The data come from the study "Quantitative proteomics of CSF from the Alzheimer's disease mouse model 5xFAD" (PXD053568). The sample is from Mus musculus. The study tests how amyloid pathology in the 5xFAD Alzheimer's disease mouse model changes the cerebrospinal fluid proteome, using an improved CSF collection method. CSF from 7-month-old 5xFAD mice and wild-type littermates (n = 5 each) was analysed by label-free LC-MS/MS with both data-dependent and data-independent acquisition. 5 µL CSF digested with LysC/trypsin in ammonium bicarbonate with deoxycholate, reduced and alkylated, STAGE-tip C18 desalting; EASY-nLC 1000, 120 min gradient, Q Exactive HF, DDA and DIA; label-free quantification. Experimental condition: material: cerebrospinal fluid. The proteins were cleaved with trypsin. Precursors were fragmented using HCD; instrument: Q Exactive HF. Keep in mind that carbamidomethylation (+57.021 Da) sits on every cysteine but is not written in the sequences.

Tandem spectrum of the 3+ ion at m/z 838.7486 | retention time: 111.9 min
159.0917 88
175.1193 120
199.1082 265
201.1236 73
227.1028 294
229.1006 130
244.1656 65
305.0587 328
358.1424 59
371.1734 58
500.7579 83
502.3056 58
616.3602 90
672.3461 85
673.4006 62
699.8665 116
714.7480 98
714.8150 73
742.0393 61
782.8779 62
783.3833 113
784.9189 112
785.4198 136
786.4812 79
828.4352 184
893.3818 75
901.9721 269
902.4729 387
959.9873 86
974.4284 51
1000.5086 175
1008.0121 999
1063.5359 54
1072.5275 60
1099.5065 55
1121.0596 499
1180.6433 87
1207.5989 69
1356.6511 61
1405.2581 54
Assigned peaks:
175.1193 → y(1) +R
1000.5086 → y(7)
500.7579 → y(7) 2+
699.8665 → y(11) 2+
784.9189 → y(13) 2+ +GL
828.4352 → y(14) 2+ +S
901.9721 → y(15) 2+ +F
1008.0121 → y(17) 2+ +PD
1072.5275 → y(18) 2+ +E
1121.0596 → y(19) 2+ +P
371.1734 → b(4)
1063.5359 → y(18)-H2O 2+
199.1082 → int PE-CO
227.1028 → int PE
229.1006 → int MP
358.1424 → int MPE
159.0917 → imm. W
785.4198 → y(13) 2+ isotope
902.4729 → y(15) 2+ isotope
Ranking:
* AAMPEPDFSGLAVIDWEAWRPR (confidence 0.90)
Modified residues: none
Chemical formula: C115H168N30O32S
Calculated mass: 2513.2162 Da
Bonds covered: 9 of 21
Protein match: Hyaluronidase-1 (Hyal1, Q91ZJ9)
Species: Mus musculus
Neutral mass: 2513.224 Da
Order not fixed by the main ion series: A1-M3, P6-D7, G10-L11, A12-D15, W16-P21